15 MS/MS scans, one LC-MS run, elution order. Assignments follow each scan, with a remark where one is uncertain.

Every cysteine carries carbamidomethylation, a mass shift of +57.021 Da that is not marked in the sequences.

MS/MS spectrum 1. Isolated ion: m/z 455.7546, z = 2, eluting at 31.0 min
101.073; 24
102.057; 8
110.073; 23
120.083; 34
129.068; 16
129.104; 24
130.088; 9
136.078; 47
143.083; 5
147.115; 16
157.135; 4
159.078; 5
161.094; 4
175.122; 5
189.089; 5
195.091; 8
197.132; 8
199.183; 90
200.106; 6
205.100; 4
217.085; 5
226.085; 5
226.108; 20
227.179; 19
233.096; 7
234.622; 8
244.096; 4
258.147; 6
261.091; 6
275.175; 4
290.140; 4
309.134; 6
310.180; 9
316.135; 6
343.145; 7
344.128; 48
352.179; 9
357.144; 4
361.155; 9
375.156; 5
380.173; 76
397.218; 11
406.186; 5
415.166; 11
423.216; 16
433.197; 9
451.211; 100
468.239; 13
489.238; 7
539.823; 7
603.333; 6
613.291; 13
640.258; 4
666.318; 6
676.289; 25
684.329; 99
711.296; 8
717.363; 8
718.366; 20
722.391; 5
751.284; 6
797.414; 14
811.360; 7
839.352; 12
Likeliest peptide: LIASESYK
How sure: firm, 99%
Could also be: none
Precursor mass error: +15.2 ppm
Explained intensity: 36%
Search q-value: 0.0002
Observed mass: 909.495 Da
Labelled peaks: imm E 102.057 | y1-H2O 129.104 | y1-NH3 130.088 | imm Y 136.078 | y1 147.115 | a2 199.183 | b2 227.179 | y2 310.180 | int ASES 375.156 | y3 397.218 | y5 613.291 | y6-H2O 666.318 | y6 684.329 | y7 797.414

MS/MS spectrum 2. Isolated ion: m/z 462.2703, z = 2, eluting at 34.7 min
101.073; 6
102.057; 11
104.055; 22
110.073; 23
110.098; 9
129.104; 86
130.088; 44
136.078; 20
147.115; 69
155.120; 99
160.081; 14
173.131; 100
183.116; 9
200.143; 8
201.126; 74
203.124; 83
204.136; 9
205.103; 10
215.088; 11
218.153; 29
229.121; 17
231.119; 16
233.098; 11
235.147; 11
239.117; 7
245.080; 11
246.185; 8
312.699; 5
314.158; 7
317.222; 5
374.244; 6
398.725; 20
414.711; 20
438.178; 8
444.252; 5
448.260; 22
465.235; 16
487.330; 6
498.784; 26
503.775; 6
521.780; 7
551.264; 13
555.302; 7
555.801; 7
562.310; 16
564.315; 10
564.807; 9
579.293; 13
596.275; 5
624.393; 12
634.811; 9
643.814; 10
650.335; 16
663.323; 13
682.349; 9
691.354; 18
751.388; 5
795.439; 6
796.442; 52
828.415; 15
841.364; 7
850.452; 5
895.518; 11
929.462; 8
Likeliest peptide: none found
Observed mass: 922.526 Da

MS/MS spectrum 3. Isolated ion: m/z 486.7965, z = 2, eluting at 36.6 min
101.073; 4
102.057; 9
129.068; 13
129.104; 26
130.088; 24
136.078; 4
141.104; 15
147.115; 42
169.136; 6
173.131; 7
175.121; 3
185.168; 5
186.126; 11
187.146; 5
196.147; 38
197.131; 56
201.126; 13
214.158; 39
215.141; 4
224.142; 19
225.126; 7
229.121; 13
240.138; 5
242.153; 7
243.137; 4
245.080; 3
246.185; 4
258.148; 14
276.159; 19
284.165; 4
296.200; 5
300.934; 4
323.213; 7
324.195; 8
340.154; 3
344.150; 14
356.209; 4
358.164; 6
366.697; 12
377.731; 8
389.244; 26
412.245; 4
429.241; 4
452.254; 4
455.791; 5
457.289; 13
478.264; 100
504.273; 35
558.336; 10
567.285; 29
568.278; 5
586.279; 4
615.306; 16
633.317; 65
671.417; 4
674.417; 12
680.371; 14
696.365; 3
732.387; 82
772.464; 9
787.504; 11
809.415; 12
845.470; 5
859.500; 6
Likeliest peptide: LSTLTPNVK
How sure: good, 90%
Could also be: none
Precursor mass error: +13.7 ppm
Explained intensity: 16%
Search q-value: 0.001
Observed mass: 971.578 Da
Labelled peaks: y1-H2O 129.104 | y1-NH3 130.088 | y1 147.115 | a2 173.131 | b2 201.126 | y2 246.185 | b3-H2O 284.165 | y7-H2O^2+ 377.731 | y5 558.336 | y6 671.417 | y7 772.464 | y8 859.500

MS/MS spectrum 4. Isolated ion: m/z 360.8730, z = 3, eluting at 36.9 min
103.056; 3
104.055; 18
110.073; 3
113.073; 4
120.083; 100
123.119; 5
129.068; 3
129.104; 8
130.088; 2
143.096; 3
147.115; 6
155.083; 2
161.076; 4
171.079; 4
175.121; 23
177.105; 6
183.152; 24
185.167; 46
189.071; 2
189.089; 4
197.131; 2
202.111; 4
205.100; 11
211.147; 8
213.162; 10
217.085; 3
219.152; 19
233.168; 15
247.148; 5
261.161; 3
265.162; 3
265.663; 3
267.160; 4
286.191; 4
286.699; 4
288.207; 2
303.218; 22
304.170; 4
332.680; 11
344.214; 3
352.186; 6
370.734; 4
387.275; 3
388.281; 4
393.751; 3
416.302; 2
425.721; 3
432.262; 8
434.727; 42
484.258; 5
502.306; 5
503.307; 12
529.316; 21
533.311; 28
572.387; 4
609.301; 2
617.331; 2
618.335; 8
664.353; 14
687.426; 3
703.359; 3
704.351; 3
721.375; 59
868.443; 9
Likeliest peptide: IVFGMTEKR
How sure: firm, 99%
Could also be: none
Precursor mass error: +16.1 ppm
Explained intensity: 71%
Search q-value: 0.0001
Observed mass: 1079.597 Da
Labelled peaks: imm M 104.055 | imm F 120.083 | int GM-CO 161.076 | y1 175.121 | int FG-CO 177.105 | a2 185.167 | int GM 189.071 | int FG 205.100 | b2 213.162 | int VF-CO 219.152 | int VF 247.148 | y4^2+ 267.160 | y2-NH3 286.191 | y2 303.218 | int VFG 304.170 | y5^2+ 332.680 | y6-H2O^2+ 352.186 | y7-H2O^2+ 425.721 | y3 432.262 | y7^2+ 434.727 | y8^2+ 484.258 | y4 533.311 | y5 664.353 | y6-H2O 703.359 | y6-NH3 704.351 | y6 721.375 | y7 868.443

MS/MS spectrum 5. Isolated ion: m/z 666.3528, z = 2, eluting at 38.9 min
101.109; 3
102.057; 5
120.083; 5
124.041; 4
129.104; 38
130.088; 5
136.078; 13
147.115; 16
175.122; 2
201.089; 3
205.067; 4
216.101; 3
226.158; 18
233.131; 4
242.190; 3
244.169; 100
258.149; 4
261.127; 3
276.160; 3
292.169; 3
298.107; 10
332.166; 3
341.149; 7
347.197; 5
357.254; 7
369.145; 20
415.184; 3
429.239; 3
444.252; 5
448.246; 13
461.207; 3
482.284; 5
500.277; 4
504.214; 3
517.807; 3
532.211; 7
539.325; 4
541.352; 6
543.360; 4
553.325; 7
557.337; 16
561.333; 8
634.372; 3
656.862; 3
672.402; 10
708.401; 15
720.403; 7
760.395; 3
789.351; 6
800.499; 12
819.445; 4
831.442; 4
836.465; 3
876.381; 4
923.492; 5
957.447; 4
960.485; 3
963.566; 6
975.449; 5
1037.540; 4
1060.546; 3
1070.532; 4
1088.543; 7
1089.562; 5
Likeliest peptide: (pyro)-QDAAYKESVLPK
How sure: firm, 99%
Could also be: none
Precursor mass error: +10.6 ppm
Explained intensity: 69%
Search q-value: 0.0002
Protein match: Transketolase (tkt, A0AAW8R8E8)
Taxon: Carnobacterium divergens
Observed mass: 1330.691 Da
Labelled peaks: imm K 101.109 | imm E 102.057 | y1-H2O 129.104 | y1-NH3 130.088 | imm Y 136.078 | y1 147.115 | y2-H2O 226.158 | y2 244.169 | int KE 258.149 | int YK 292.169 | b3 298.107 | a4 341.149 | y3 357.254 | b4 369.145 | int ESVL 429.239 | int KESV 444.252 | y8^2+ 482.284 | a5 504.214 | y9^2+ 517.807 | b5 532.211 | y5 543.360 | y10^2+ 553.325 | y6 672.402 | b7 789.351 | y7 800.499 | b8 876.381 | b9-H2O 957.447 | y8 963.566 | b9 975.449 | a10 1060.546 | b10-H2O 1070.532 | b10 1088.543

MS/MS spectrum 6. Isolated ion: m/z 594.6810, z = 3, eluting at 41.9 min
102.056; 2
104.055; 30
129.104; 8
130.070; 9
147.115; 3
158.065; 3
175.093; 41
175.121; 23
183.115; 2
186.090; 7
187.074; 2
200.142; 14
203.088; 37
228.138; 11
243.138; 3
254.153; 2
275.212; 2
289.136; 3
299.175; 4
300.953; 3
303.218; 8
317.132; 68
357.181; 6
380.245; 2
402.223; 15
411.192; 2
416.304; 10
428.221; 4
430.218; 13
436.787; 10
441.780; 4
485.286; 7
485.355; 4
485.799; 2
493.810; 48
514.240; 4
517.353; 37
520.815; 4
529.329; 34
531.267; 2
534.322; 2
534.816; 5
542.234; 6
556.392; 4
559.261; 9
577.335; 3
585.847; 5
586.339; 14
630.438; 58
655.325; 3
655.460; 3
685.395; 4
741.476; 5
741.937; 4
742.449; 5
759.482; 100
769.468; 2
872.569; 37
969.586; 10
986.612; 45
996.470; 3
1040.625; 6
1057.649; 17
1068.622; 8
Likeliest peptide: EGLLNDDKELVAPIKK
How sure: good, 90%
Could also be: none
Precursor mass error: +15.5 ppm
Explained intensity: 5%
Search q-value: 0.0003
Protein match: serine-type D-Ala-D-Ala carboxypeptidase (CKN69_02330, A0A2R8A463)
Taxon: Carnobacterium divergens
Observed mass: 1781.021 Da
Labelled peaks: a1 102.056 | y1-H2O 129.104 | y1 147.115 | b2 187.074 | y2 275.212 | y4 485.355 | y5 556.392 | y6 655.460 | y12^2+ 685.395 | y13^2+ 741.937 | b9-H2O 996.470
Looks chimeric with: MANLEITLKR/2 at m/z 594.85, with y1 175.121 | b2 203.088 | y2 303.218 | b3 317.132 | y3 416.304 | b4 430.218 | y4 517.353 | b5 559.261 | y5 630.438 | y6 759.482 | y7 872.569 | y8 986.612 | y9 1057.649

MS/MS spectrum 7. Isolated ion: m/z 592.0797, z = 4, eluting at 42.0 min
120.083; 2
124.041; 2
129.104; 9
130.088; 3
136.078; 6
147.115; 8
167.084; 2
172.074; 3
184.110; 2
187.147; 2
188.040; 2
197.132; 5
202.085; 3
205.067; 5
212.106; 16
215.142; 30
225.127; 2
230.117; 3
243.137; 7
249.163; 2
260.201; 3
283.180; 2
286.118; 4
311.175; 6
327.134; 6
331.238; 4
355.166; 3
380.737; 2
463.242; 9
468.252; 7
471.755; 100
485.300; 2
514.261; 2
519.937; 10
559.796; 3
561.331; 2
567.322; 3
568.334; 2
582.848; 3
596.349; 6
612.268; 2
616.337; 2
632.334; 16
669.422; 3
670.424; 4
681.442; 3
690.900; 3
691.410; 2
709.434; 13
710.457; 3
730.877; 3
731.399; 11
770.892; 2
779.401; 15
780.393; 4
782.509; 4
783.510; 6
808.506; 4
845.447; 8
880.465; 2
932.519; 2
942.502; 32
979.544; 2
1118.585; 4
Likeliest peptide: KIPEAGIVPNDLGEGDAKTEAIK
How sure: firm, 99%
Could also be: none
Precursor mass error: +15.2 ppm
Explained intensity: 22%
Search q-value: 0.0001
Observed mass: 2364.290 Da
Labelled peaks: y1-H2O 129.104 | y1-NH3 130.088 | y1 147.115 | y2 260.201 | y3 331.238 | y7^2+ 380.737 | y15^3+ 519.937 | y11^2+ 559.796 | y5 561.331 | b6 596.349 | y12^2+ 616.337 | a7 681.442 | b7 709.434 | y14^2+ 730.877 | y15-NH3^2+ 770.892 | y15^2+ 779.401 | b8 808.506 | y9 932.519 | y11 1118.585
Looks chimeric with: EIPNVGEDALK/2 at m/z 592.82, with b2 243.137 | y6 632.334 | y7 731.399 | y8 845.447 | y9 942.502

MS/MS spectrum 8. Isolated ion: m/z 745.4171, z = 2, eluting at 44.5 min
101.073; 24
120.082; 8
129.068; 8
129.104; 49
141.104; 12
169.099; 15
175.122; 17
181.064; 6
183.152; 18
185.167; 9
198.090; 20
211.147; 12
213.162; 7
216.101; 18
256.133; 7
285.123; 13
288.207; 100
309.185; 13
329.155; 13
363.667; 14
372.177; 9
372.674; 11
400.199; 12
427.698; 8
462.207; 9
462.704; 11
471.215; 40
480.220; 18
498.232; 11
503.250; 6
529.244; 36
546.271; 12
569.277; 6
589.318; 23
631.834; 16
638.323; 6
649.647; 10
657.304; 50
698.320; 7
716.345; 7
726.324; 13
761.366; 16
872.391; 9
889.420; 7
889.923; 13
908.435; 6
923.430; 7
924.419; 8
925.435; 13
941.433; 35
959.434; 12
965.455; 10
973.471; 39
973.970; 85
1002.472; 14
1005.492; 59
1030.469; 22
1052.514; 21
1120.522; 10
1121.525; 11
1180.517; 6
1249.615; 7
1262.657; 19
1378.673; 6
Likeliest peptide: KVPIWEVAYQEK
How sure: good, 90%
Could also be: none
Precursor mass error: +14.7 ppm
Explained intensity: 6%
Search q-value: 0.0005
Observed mass: 1488.820 Da
Labelled peaks: b2-NH3 211.147 | y10^2+ 631.834 | y5 638.323 | y8 1052.514 | y10 1262.657

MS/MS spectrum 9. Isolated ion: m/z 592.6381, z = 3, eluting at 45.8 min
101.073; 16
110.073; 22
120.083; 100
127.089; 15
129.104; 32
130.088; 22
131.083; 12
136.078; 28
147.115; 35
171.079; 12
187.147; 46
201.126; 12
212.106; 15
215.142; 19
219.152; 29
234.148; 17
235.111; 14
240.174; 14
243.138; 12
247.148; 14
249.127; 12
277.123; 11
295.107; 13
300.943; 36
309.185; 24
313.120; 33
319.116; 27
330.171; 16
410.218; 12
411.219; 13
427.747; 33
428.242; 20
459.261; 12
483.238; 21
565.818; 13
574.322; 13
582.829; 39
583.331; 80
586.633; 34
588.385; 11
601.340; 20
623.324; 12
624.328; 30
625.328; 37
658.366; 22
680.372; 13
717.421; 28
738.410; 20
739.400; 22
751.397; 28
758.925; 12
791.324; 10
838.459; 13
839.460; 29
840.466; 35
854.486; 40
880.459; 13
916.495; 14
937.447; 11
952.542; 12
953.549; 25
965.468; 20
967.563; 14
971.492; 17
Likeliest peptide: QSNMNAYIHESIAGIK
How sure: good, 90%
Could also be: none
Precursor mass error: +14.2 ppm
Explained intensity: 29%
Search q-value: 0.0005
Observed mass: 1774.892 Da
Labelled peaks: a1 101.073 | imm H 110.073 | y1-H2O 129.104 | y1-NH3 130.088 | imm Y 136.078 | y1 147.115 | b3-NH3 313.120 | int ESI 330.171 | y8^2+ 427.747 | y10^2+ 565.818 | parent-H2O^3+ 586.633 | y6 588.385 | y11^2+ 601.340 | y12^2+ 658.366 | y7 717.421 | b7-H2O 791.324 | y8 854.486 | y9 967.563

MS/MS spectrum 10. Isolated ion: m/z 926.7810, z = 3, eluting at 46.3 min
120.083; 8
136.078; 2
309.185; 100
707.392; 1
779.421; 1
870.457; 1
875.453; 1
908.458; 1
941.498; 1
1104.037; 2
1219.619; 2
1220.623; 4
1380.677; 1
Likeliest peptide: GAADASVAYSSDKLEENEAYQYAAVR
How sure: tentative, 60%
Could also be: none of these [tentative, 40%]
Observed mass: 2777.321 Da
Labelled peaks: imm Y 136.078 | y6 707.392 | y7 870.457 | y8 941.498 | y19^2+ 1104.037

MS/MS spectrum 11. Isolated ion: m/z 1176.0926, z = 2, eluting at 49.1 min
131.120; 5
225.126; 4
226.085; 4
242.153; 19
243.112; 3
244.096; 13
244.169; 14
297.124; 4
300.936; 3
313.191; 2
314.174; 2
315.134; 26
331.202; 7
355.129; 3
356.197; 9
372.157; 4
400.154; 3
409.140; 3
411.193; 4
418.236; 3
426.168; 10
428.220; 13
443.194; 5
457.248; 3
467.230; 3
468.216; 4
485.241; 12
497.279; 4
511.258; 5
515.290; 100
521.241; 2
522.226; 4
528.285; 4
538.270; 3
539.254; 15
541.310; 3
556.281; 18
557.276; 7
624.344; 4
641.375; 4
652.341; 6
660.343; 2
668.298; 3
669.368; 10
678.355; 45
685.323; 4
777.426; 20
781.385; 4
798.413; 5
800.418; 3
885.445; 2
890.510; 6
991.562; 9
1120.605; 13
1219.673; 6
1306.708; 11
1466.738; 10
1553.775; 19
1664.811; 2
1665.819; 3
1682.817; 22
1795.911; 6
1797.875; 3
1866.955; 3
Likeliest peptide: LQNEAIESCSVETIVYPSSPK
How sure: firm, 99%
Could also be: none
Precursor mass error: +14.6 ppm
Explained intensity: 88%
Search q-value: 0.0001
Protein match: Multifunctional fusion protein (rph, A0A7Z8G3C2)
Taxon: Carnobacterium divergens
Observed mass: 2350.171 Da
Labelled peaks: b2-NH3 225.126 | int NE-H2O 226.085 | b2 242.153 | int QN 243.112 | int NE 244.096 | y2 244.169 | int NEA-H2O 297.124 | y3-H2O 313.191 | y3-NH3 314.174 | int NEA 315.134 | y3 331.202 | b3 356.197 | int QNE 372.157 | y4 418.236 | int NEAI 428.220 | int QNEA 443.194 | a4 457.248 | b4-H2O 467.230 | b4-NH3 468.216 | b4 485.241 | y5-H2O 497.279 | y5 515.290 | a5 528.285 | b5-H2O 538.270 | b5-NH3 539.254 | b5 556.281 | a6 641.375 | b6-NH3 652.341 | y6-H2O 660.343 | b6 669.368 | y6 678.355 | y7 777.426 | b7-NH3 781.385 | b7 798.413 | b8 885.445 | y8 890.510 | y9 991.562 | y10 1120.605 | y11 1219.673 | y12 1306.708 | y13 1466.738 | y14 1553.775 | y15-H2O 1664.811 | y15-H2O 13C 1665.819 | y15 1682.817 | y16 1795.911 | y17 1866.955

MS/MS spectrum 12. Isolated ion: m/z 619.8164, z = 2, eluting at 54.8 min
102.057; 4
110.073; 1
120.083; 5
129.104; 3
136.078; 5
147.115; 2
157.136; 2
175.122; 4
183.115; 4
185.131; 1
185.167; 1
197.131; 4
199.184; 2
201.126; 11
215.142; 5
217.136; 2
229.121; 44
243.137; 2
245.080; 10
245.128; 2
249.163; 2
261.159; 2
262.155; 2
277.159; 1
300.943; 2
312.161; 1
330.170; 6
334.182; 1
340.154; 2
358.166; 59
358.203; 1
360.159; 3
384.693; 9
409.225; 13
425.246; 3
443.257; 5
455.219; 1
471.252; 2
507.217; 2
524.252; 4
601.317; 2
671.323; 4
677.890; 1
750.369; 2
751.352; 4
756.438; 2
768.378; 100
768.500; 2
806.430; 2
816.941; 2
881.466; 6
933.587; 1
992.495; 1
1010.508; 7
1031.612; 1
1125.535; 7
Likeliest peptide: IDEIPFDFSR
How sure: firm, 99%
Could also be: none
Precursor mass error: +16.4 ppm
Explained intensity: 85%
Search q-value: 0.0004
Observed mass: 1237.618 Da
Labelled peaks: imm E 102.057 | imm F 120.083 | y1 175.122 | a2 201.126 | int EI-CO 215.142 | b2 229.121 | int EI 243.137 | int DE 245.080 | y2-NH3 245.128 | y2 262.155 | a3 330.170 | b3-H2O 340.154 | b3 358.166 | int PFD 360.159 | y6^2+ 384.693 | y3 409.225 | a4 443.257 | int DEIP 455.219 | b4 471.252 | y4 524.252 | y5 671.323 | y6-H2O 750.369 | y6-NH3 751.352 | y6 768.378 | y7 881.466 | y8-H2O 992.495 | y8 1010.508 | y9 1125.535

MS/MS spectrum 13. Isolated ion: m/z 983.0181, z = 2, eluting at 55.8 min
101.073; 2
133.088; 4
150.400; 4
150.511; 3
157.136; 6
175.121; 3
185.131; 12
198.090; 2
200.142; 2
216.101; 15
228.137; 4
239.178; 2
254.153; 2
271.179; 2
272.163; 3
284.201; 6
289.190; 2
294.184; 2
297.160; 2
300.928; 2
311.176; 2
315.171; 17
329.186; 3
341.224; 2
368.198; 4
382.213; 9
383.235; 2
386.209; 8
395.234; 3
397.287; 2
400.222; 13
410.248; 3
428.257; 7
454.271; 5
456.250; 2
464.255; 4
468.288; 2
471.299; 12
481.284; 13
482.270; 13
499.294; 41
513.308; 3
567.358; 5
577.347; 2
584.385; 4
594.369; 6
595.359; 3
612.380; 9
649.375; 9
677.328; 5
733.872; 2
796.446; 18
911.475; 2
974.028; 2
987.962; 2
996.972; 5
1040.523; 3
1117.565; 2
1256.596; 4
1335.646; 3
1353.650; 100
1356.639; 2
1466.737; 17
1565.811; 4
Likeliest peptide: ALSQVIPSEEDFPYTIR
How sure: firm, 99%
Could also be: none
Precursor mass error: +16.6 ppm
Explained intensity: 81%
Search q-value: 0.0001
Protein match: Polyribonucleotide nucleotidyltransferase (pnp, A0AAW8RAW8)
Taxon: Carnobacterium divergens
Observed mass: 1964.022 Da
Labelled peaks: imm Q 101.073 | a2 157.136 | y1 175.121 | b2 185.131 | int SQ-H2O 198.090 | int QV-CO 200.142 | int SQ 216.101 | int QV 228.137 | b3-H2O 254.153 | y2-NH3 271.179 | b3 272.163 | int SQV-H2O 297.160 | int LSQ-H2O 311.176 | int SQV 315.171 | int LSQ 329.186 | int QVI 341.224 | b4-H2O 382.213 | b4 400.222 | int LSQV 428.257 | a5 471.299 | b5-H2O 481.284 | b5-NH3 482.270 | b5 499.294 | a6 584.385 | b6-H2O 594.369 | b6 612.380 | y5 649.375 | y11^2+ 677.328 | y12^2+ 733.872 | y6 796.446 | y7 911.475 | y8 1040.523 | y10 1256.596 | y11-H2O 1335.646 | y11 1353.650 | y12 1466.737 | y13 1565.811

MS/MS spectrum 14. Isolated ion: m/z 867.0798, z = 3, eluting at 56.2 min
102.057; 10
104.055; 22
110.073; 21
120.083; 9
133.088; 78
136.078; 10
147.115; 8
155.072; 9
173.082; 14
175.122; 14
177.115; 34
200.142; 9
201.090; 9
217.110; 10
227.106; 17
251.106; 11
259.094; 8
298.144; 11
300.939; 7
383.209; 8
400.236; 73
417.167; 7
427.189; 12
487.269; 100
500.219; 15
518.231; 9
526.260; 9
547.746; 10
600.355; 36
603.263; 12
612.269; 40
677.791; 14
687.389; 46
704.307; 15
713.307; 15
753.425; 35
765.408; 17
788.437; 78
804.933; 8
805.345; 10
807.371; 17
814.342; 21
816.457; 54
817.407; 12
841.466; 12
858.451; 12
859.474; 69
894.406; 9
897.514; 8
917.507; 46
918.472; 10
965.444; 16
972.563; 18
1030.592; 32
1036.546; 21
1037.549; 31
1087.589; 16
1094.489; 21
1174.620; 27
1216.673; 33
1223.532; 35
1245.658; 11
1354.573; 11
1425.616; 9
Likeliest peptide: EATDRYASAEEMASDLATSLSPQR
How sure: firm, 99%
Could also be: none
Precursor mass error: +11.8 ppm
Explained intensity: 57%
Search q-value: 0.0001
Protein match: non-specific serine/threonine protein kinase (CKN69_10845, A0A7Z8G4C4)
Taxon: Carnobacterium divergens
Observed mass: 2598.218 Da
Labelled peaks: a1 102.057 | imm M 104.055 | imm Y 136.078 | y1 175.122 | b2 201.090 | int EE 259.094 | y3-NH3 383.209 | y3 400.236 | b4 417.167 | y4 487.269 | b10^2+ 547.746 | y5 600.355 | b11-H2O^2+ 603.263 | b11^2+ 612.269 | b12^2+ 677.791 | y6 687.389 | b13-H2O^2+ 704.307 | b13^2+ 713.307 | y7 788.437 | b7 807.371 | b15^2+ 814.342 | y8-H2O 841.466 | y8 859.474 | b8 894.406 | b9 965.444 | y9 972.563 | y10 1087.589 | b10 1094.489 | y11 1174.620 | b11 1223.532 | y12 1245.658 | b12 1354.573 | b13 1425.616

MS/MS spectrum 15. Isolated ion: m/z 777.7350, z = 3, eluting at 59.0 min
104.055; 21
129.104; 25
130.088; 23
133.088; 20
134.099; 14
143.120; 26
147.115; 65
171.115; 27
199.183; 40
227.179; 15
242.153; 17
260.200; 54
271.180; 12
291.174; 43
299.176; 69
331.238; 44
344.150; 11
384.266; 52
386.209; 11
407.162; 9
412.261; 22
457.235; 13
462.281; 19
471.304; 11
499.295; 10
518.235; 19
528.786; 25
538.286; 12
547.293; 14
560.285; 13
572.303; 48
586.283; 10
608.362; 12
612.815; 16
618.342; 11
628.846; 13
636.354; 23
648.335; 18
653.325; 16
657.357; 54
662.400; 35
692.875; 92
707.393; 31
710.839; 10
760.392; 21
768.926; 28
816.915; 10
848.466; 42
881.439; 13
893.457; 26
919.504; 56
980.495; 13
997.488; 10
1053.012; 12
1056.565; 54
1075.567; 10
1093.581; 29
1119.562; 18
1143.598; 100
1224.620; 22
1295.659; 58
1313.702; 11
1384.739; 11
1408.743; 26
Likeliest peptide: LLDDLELVDWPESIKDM(ox)QR
How sure: good, 90%
Could also be: none
Precursor mass error: +15.8 ppm
Explained intensity: 12%
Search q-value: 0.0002
Protein match: Leucine--tRNA ligase (leuS, A0AAW8RHJ0)
Taxon: Carnobacterium divergens
Observed mass: 2330.183 Da
Labelled peaks: imm M 104.055 | a2 199.183 | b2 227.179 | b4 457.235 | y9^2+ 560.285 | y10^2+ 653.325 | y11^2+ 710.839 | y13^2+ 816.915 | y14^2+ 881.439 | y7 893.457 | y17^2+ 1053.012 | y9 1119.562

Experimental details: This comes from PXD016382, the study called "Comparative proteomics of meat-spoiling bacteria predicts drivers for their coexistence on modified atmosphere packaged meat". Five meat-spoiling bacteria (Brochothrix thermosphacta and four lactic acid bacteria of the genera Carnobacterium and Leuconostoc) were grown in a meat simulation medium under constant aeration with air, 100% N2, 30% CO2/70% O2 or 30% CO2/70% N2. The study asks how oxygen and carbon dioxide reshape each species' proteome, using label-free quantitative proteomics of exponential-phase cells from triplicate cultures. Sample details: material: bacterial cells; medium: meat simulation medium; time: exponential growth phase. Proteins were cut into peptides with trypsin. MS instrument: Q Exactive HF-X | fragmentation: HCD.